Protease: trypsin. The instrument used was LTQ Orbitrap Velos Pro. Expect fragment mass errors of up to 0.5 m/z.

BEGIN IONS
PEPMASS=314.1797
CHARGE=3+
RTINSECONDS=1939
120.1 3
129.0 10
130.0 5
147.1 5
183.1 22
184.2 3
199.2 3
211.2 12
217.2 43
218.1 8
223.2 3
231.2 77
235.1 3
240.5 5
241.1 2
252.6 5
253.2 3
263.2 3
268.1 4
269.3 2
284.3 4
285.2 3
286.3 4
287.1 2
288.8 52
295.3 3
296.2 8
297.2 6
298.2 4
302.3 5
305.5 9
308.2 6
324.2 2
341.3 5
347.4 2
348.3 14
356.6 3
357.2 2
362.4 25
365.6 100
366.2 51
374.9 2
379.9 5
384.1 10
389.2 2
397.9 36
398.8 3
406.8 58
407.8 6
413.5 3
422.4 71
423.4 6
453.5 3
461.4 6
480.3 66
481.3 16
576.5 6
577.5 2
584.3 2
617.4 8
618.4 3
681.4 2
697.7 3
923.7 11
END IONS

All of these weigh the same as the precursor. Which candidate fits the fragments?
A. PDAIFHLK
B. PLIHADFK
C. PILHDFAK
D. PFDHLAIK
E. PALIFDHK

Final answer: C, PILHDFAK. Count the b and y ions that match: 7 for A, 11 for B, 16 for C, 7 for D and 5 for E.

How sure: near certain, 99%
Annotated peaks:
- immonium F, 120.1
- y1, 147.1
- a2 or y3^2, 183.1
- b2, 211.2
- b4^2, 231.2
- b5^2, 288.8
- b3, 324.2
- y3-NH3, 348.3
- b6^2, 362.4
- y6^2, 365.6
- b7^2, 397.9
- y7^2, 422.4
- b4, 461.4
- y4, 480.3
- y4+i, 481.3
- b5, 576.5
- b5+i, 577.5
- y5, 617.4
- y5+i, 618.4